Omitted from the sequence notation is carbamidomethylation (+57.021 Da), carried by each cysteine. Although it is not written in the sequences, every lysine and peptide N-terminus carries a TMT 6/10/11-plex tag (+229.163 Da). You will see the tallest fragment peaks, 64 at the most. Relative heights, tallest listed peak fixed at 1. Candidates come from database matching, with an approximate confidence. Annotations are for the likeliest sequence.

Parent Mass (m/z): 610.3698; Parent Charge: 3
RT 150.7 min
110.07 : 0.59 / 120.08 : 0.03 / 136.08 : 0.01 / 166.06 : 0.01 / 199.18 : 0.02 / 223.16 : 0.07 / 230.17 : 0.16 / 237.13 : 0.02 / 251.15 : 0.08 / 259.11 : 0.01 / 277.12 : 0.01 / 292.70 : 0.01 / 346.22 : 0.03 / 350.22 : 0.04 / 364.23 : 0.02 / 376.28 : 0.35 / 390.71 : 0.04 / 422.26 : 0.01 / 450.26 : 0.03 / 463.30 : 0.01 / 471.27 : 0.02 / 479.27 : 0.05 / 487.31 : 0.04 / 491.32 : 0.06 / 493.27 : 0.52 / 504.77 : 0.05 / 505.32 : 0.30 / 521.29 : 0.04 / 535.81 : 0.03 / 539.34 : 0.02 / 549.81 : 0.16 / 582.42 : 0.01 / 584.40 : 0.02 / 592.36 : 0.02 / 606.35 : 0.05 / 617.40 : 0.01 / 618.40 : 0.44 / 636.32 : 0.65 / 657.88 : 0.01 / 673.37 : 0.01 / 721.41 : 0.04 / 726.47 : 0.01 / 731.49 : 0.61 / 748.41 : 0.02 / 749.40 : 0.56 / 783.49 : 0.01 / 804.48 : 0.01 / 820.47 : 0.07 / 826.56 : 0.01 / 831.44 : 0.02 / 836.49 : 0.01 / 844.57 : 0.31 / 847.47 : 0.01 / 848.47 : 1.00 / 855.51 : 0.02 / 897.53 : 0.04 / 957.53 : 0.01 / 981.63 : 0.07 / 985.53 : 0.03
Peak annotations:
  376.28 y1
  505.32 y2
  618.40 y3
  731.49 y4
  844.57 y5
  981.63 y6
  491.32 y6^2
  450.26 b2
  521.29 b3
  636.32 b4
  749.40 b5
  848.47 b6
  985.53 b7
  493.27 b7^2
  549.81 b8^2
  606.35 b9^2
  487.31 y2-H2O
  826.56 y5-H2O
  422.26 a2
  721.41 a5
  820.47 a6
  957.53 a7
  223.16 internal HL-CO
  237.13 internal VH
  251.15 internal HL
  350.22 internal IVH
  364.23 internal HLL
  463.30 internal IVHL
  110.07 imm H
  136.08 imm Y
  230.17 tag ion
Potential peptides:
#1 GYADIVHLLLEK	almost certain, 99%
Elemental formula: C80[13C]8H143N17[15N]2O22
Monoisotopic mass: 1828.0864 Da
Precursor mass error: +0.6 ppm
Matched intensity: 92%
Bonds covered: 10 of 11
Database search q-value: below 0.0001
From protein: Osteoclast stimulating factor 1 (OSTF1, A0ABI7YNR4)
Measured neutral mass: 1828.088 Da

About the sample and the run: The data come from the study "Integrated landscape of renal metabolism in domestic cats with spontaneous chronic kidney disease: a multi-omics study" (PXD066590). Taxonomy: Felis catus. Protease used: trypsin. MS used: Orbitrap Fusion Lumos.